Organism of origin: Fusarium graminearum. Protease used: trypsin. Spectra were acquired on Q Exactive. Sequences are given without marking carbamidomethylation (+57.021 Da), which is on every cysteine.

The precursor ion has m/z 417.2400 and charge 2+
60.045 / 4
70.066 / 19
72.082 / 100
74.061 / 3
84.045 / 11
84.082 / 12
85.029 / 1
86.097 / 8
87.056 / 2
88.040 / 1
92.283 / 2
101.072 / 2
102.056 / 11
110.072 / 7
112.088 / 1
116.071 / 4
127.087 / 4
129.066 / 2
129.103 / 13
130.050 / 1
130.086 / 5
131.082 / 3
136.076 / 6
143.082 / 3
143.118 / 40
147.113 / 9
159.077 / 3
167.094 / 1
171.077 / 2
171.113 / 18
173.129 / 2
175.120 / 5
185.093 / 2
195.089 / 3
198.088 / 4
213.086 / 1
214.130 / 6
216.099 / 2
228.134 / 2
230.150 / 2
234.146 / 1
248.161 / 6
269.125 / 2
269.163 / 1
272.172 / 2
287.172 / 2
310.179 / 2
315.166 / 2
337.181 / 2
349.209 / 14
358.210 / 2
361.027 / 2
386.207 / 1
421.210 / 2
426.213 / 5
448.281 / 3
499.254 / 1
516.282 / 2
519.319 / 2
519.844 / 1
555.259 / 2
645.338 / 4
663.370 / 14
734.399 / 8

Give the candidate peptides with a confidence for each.
VAGSAVTTK [99%]

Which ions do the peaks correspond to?
imm. S (60.05), imm. V (72.08), imm. T (74.06), imm. K-NH3 (84.08), internal AG-CO (101.07), internal AG (129.07), y(1)-H2O (129.10), y(1)-NH3 (130.09), internal SA-CO (131.08), a(2) (143.12), y(1) (147.11), internal SA (159.08), b(2) (171.11), internal AGS-H2O (198.09), internal AGS (216.10), b(3) (228.13), y(2)-H2O (230.15), y(2) (248.16), a(4) (287.17), b(4) (315.17), y(3) (349.21), a(5) (358.21), b(5) (386.21), y(4) (448.28), y(5) (519.32), y(7) (663.37), y(8) (734.40)

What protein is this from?
dihydroneopterin aldolase (FG00526.1, I1RAJ6, Gibberella zeae), residues 304 to 312.

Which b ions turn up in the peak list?
b2, b3, b4 and b5.